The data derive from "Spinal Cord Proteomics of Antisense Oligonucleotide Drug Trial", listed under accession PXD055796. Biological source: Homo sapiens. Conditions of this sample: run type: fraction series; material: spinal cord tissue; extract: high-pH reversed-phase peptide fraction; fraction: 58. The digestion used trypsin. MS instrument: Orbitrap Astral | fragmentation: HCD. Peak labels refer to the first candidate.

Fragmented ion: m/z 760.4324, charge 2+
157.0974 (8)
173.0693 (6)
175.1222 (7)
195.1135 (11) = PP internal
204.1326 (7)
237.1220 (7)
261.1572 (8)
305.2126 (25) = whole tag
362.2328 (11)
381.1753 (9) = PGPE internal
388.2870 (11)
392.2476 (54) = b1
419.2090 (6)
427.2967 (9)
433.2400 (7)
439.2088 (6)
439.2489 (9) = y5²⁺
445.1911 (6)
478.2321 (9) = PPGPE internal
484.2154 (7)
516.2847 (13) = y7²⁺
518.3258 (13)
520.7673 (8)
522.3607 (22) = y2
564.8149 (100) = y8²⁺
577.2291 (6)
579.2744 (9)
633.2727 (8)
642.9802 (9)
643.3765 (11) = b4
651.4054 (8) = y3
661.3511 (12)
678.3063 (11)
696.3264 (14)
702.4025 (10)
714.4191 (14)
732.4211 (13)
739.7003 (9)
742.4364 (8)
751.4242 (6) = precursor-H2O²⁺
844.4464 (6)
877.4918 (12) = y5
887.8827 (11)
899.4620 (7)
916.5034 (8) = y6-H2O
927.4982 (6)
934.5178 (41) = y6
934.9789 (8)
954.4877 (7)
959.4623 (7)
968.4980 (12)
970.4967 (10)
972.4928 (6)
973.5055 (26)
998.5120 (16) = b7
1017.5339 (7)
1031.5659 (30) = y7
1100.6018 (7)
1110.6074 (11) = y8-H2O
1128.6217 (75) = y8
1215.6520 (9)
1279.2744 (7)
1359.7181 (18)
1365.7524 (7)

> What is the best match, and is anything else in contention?
(tmtpro)-SPPGPEEAK(tmtpro) 0.99